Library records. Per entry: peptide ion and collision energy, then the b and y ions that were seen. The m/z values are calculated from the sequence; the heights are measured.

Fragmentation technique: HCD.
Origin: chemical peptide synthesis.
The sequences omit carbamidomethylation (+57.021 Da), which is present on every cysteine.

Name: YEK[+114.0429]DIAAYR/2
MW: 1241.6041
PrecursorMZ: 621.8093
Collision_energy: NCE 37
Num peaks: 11
175.119 26 y1
293.113 9 b2
338.182 13 y2
409.219 28 y3
475.756 4 y7²⁺
480.257 63 y4
535.251 10 b3
593.341 68 y5
708.367 100 y6
950.505 54 y7
1079.548 19 y8

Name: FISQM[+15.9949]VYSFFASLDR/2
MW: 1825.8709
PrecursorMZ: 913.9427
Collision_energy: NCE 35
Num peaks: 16
175.119 73 y1
261.160 33 b2
290.146 8 y2
348.192 7 b3
403.230 5 y3
476.250 3 b4
490.262 17 y4
561.299 21 y5
623.286 5 b5
708.367 27 y6
855.436 25 y7
942.468 66 y8
1105.531 100 y9
1204.600 50 y10
1351.635 8 y11
1566.726 5 y13

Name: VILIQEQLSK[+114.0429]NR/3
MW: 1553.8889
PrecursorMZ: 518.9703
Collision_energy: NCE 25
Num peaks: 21
175.119 2 y1
213.160 38 b2
289.162 7 y2
309.670 2 y4²⁺
326.244 9 b3
366.212 2 y5²⁺
439.328 2 b4
494.762 2 y7²⁺
531.300 8 y3
558.791 31 y8²⁺
567.386 1 b5
615.333 34 y9²⁺
618.332 31 y4
671.875 100 y10²⁺
696.429 1 b6
728.418 12 y11²⁺
731.416 16 y5
824.488 2 b7
859.474 8 y6
988.517 12 y7
1116.576 7 y8

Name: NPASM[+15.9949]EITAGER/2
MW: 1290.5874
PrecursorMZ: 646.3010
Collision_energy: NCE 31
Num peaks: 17
175.119 12 y1
212.103 63 b2
283.140 29 b3
304.162 2 y2
361.183 22 y3
370.172 10 b4
432.220 24 y4
461.719 4 y8²⁺
505.235 6 y9²⁺
533.268 75 y5
589.280 100 y11²⁺
646.352 73 y6
759.334 2 b7
775.394 66 y7
922.430 33 y8
1009.462 92 y9
1080.499 32 y10

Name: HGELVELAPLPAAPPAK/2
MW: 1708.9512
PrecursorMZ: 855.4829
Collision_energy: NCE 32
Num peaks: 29
147.113 2 y1
195.088 13 b2
218.150 1 y2
315.203 13 y3
324.130 16 b3
412.255 100 y4
425.227 2 b8²⁺
437.214 17 b4
473.753 2 b9²⁺
483.293 8 y5
530.295 1 b10²⁺
536.283 16 b5
578.822 2 b11²⁺
651.382 18 y7
665.325 14 b6
778.409 13 b7
849.446 28 b8
861.519 17 y9
932.556 9 y10
946.499 2 b9
1045.641 5 y11
1059.583 10 b10
1174.683 8 y12
1227.673 4 b12
1273.751 5 y13
1298.710 13 b13
1386.836 2 y14
1515.878 2 y15
1572.900 2 y16

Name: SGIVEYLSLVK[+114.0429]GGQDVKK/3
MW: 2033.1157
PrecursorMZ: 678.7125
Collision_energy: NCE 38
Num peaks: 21
145.061 12 b2
147.113 23 y1
258.145 68 b3
275.208 32 y2
357.213 8 b4
374.276 15 y3
487.275 10 y8²⁺
489.303 10 y4
536.809 12 y9²⁺
593.351 7 y10²⁺
636.867 13 y11²⁺
674.383 17 y6
693.409 6 y12²⁺
731.405 100 y7
774.941 8 y13²⁺
839.462 5 y14²⁺
973.543 72 y8
1072.611 40 y9
1185.695 18 y10
1272.727 38 y11
1385.811 8 y12

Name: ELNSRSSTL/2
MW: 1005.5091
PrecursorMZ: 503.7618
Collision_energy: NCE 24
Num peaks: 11
132.102 50 y1
233.150 56 y2
243.134 31 b2
382.698 12 y7²⁺
438.215 12 b8²⁺
439.241 6 y8²⁺
563.315 6 y5
650.347 25 y6
764.390 100 y7
774.374 19 b7
875.422 25 b8

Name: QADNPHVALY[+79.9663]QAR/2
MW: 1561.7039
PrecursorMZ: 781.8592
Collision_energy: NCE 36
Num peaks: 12
175.119 27 y1
246.156 9 y2
374.215 4 y3
429.173 4 b4
519.250 19 y8²⁺
567.776 19 y9²⁺
617.244 11 y4
730.328 19 y5
801.365 100 y6
900.434 74 y7
1037.493 24 y8
1134.546 32 y9

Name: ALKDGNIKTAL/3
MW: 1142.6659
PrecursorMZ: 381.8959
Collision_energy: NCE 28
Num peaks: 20
132.102 70 y1
185.128 35 b2
203.139 20 y2
273.186 4 y5²⁺
304.187 7 y3
313.223 4 b3
420.751 3 b8²⁺
428.250 12 b4
432.282 74 y4
471.274 32 b9²⁺
480.280 100 y9²⁺
485.272 15 b5
506.793 16 b10²⁺
536.822 32 y10²⁺
545.366 13 y5
599.315 36 b6
712.399 26 b7
716.430 6 y7
831.457 23 y8
840.494 8 b8